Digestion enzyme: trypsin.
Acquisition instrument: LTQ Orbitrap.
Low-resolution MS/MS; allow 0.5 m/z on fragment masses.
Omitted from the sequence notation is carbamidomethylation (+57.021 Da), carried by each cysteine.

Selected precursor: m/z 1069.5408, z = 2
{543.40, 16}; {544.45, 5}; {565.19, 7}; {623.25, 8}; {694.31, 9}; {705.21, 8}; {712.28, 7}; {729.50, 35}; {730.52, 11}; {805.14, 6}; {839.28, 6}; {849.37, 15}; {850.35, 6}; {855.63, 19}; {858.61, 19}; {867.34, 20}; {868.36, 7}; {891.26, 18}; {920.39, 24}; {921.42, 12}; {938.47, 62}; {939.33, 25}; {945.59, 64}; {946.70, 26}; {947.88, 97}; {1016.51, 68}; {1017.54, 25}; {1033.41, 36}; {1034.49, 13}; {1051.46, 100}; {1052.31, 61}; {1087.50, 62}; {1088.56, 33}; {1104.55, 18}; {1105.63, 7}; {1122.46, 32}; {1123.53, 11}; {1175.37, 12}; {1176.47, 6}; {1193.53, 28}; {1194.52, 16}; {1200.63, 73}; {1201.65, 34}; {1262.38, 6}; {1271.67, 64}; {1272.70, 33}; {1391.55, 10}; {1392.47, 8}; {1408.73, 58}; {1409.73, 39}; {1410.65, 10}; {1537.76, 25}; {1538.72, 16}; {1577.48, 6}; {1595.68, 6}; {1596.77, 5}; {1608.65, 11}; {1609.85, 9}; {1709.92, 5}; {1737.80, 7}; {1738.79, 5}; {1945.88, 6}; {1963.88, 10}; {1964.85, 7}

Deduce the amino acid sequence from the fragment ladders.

Given a precursor m/z of 1069.5408 and a charge of 2+, the neutral mass equals 2137.067 Da.

The y ions, taken from the C-terminus, build up from water plus a proton (19.018):
y ion 543.40: +524.38 = a gap of unknown composition
y ion 729.50: +186.10 = possibly W, or A + D, or E + G, or S + V (order not shown)
y ion 858.61: +129.11 = E
y ion 945.59: +86.98 = S
y ion 1016.51: +70.92 = A
y ion 1087.50: +70.99 = A
y ion 1200.63: +113.13 = L/I
y ion 1271.67: +71.04 = A
y ion 1408.73: +137.06 = H
y ion 1537.76: +129.03 = E
y ion 1608.65: +70.89 = A
y ion 1709.92: +101.27 = T
Last y ion to MH+: 428.15 = a gap of unknown composition

b series, N-terminal end first, starting from the mass of a proton (1.007):
b ion 867.34: +866.33 = a gap of unknown composition
b ion 938.47: +71.13 = A
b ion 1051.46: +112.99 = L/I
b ion 1122.46: +71.00 = A
b ion 1193.53: +71.07 = A
b ion 1595.68: +402.15 = a gap of unknown composition
b ion 1737.80: +142.12 = a mass that would fit A + A
b ion 1963.88: +226.08 = possibly E + P, or L/I + L/I (order not shown)
From the last b ion to the whole peptide (MH+, less water): 156.18 = R

What the steps support is (428.15 Da)TAEHALAASE(186.10 Da)(142.12 Da)(226.08 Da)R; they leave the rest open. L = Leu or Ile.

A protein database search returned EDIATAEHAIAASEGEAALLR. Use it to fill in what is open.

Gap 428.15 -> EDIA (428.191)
Gap 186.10 -> GE (186.064)
Gap 142.12 -> AA (142.074)
Gap 226.08 -> LL (226.168)
Calculated mass 2137.065 Da; observed 2137.067 Da.

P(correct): 99%
Fragment ions: 1051.46 is b(10) | 947.88 is y(19)++ | 1200.63 is y(12) | 1016.51 is y(10) | 1271.67 is y(13) | 945.59 is y(9) | 938.47 is b(9) | 1087.50 is y(11) | 1052.31 is b(10) M+1 | 1408.73 is y(14) | 1033.41 is b(10)-H2O | 729.50 is y(7) | 1201.65 is y(12) M+1 | 1088.56 is y(11) M+1 | 1272.70 is y(13) M+1 | 1122.46 is b(11) | 1193.53 is b(12) | 946.70 is y(9) M+1 | 1537.76 is y(15) | 1017.54 is y(10) M+1 | 939.33 is b(9) M+1 | 920.39 is b(9)-H2O | 867.34 is b(8) | 855.63 is y(17)++ | 858.61 is y(8) | 1104.55 is b(11)-H2O | 891.26 is y(18)++ | 543.40 is y(5) | 1538.72 is y(15) M+1 | 1194.52 is b(12) M+1 | 849.37 is b(8)-H2O | 1034.49 is b(10)-H2O M+1 | 921.42 is b(9)-H2O M+1 | 1123.53 is b(11) M+1 | 1608.65 is y(16) | 730.52 is y(7) M+1 | 1391.55 is b(14)-H2O | 1963.88 is b(20) | 1609.85 is y(16) M+1 | 1392.47 is b(14)-H2O M+1 | 712.28 is b(7)-H2O | 1964.85 is b(20) M+1 | 1105.63 is b(11)-H2O M+1 | 1737.80 is b(18) | 868.36 is b(8) M+1 | 839.28 is a(8) | 805.14 is y(16)++ | 1595.68 is b(16) | 1945.88 is b(20)-H2O | 1709.92 is y(17) | 1596.77 is b(16) M+1 | 1738.79 is b(18) M+1